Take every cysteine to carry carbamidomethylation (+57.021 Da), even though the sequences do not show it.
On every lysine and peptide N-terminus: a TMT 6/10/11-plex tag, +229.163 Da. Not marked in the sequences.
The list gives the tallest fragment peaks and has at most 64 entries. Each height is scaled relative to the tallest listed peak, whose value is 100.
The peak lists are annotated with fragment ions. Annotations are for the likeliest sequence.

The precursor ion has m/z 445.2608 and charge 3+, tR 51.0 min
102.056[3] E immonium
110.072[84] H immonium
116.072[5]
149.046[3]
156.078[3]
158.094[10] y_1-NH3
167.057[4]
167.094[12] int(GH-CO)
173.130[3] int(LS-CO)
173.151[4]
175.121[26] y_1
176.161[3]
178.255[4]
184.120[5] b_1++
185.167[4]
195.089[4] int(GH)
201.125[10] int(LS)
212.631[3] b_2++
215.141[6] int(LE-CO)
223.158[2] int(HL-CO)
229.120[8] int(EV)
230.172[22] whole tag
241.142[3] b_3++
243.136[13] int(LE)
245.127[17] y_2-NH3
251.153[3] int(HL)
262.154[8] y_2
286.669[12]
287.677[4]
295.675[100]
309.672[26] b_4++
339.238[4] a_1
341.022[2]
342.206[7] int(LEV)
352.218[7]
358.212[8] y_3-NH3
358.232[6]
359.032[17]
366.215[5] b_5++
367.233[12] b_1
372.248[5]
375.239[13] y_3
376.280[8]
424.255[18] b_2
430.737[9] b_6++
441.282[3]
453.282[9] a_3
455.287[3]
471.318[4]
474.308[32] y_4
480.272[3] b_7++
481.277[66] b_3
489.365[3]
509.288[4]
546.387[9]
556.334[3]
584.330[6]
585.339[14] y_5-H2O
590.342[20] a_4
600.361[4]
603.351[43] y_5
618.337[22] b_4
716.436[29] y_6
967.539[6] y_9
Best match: HGGHLEVLSR 99%
Mods: only the fixed ones
Bond coverage: 9 of 9
Source protein: histidine kinase (Dhaf_2230, B8FSQ2)
Species: Desulfitobacterium hafniense
Order not shown by the fragments: none

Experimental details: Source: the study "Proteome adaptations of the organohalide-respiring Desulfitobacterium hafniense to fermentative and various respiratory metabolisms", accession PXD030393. The sample was obtained from Desulfitobacterium hafniense DCB-2. The sample: strain: DCB-2; material: cells; extract: OFF-Gel peptide fraction; fraction: 10. Cleaved with trypsin. Spectra were acquired by HCD fragmentation; the instrument was Orbitrap Fusion Lumos.